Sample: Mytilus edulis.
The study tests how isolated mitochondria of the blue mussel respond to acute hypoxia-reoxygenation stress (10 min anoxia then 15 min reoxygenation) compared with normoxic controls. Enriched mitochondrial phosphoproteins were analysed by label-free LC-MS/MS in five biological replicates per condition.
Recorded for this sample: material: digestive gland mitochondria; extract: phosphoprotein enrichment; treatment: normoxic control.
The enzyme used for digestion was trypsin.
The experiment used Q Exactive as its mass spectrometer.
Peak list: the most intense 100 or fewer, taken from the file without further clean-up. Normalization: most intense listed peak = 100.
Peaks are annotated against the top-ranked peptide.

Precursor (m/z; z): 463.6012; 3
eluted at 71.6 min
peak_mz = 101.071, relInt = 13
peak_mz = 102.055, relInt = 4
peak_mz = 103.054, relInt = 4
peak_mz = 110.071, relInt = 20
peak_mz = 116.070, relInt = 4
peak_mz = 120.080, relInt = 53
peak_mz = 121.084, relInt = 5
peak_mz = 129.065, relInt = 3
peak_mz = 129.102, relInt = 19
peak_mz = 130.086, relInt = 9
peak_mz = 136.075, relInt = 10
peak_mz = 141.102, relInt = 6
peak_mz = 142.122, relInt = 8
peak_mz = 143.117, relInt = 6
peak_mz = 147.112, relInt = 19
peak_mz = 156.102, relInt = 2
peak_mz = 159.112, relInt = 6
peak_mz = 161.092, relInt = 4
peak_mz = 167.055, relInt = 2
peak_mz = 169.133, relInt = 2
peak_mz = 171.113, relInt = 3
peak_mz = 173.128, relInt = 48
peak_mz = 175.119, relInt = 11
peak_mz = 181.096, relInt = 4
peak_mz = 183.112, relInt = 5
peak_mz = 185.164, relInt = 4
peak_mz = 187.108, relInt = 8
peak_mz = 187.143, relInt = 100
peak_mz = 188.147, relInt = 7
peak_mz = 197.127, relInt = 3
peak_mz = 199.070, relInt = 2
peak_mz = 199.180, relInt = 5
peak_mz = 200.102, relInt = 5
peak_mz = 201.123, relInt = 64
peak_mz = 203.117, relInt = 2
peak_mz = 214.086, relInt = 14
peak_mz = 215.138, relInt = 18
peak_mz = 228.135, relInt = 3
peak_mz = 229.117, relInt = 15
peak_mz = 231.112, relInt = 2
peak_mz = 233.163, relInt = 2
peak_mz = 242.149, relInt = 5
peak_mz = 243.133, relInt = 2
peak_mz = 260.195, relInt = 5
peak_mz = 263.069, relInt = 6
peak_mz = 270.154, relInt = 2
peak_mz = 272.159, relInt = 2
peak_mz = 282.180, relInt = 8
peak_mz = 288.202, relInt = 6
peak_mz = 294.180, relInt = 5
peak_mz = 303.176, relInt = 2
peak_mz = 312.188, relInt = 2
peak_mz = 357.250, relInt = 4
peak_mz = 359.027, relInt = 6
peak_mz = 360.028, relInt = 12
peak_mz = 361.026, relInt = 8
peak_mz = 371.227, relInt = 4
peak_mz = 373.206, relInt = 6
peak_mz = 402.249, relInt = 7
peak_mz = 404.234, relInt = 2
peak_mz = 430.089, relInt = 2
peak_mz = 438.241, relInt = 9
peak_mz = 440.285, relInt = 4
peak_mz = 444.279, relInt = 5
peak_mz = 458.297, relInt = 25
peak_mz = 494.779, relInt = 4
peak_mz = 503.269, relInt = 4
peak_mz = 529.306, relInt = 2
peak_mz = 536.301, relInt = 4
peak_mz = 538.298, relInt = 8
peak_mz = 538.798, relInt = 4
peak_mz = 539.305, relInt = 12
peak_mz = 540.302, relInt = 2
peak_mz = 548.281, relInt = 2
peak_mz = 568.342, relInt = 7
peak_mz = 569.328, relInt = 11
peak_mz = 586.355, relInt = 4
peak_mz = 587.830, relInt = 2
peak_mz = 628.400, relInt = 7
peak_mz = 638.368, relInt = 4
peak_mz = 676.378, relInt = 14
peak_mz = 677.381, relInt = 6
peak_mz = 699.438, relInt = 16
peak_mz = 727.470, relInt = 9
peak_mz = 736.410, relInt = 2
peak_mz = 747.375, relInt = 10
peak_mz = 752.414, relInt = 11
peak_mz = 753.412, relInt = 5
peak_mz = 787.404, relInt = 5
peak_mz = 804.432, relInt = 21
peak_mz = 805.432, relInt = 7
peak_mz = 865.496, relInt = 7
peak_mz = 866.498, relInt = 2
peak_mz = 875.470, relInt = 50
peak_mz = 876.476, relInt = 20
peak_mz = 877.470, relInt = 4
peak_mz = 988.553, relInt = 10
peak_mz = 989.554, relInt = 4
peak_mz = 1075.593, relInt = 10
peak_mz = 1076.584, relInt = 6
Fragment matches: y1 +K (147.112); y3 +PE (373.206); y3(2+) (187.108); y4 +R (529.306); y5 +F (676.378); y6 +Q (804.432); y7 +A (875.470); y7(2+) (438.241); y8 +I (988.553); y8(2+) (494.779); y9 +S (1075.593); y9(2+) (538.298); y10(2+) +V (587.830); b2 +TI (215.138); y1-H2O (129.102); y1-NH3 (130.086); y6-NH3 (787.404); b2-H2O (197.127); a2 (187.143); int SIA (272.159); int VSIA (371.227); int AQFR (503.269); imm. Q (101.071); imm. E (102.055); imm. F (120.080); imm. F M+1 (121.084); a2 M+1 (188.147); y9(2+) M+1 (538.798); y5 M+1 (677.381); y6 M+1 (805.432); y7 M+1 (876.476); y8 M+1 (989.554)
Sequences that fit:
1. TIVSIAQFRPEK: very strong, 99%
Intensity explained: 47%
Bonds covered: 9 of 11
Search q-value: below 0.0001
Measured neutral mass: 1387.782 Da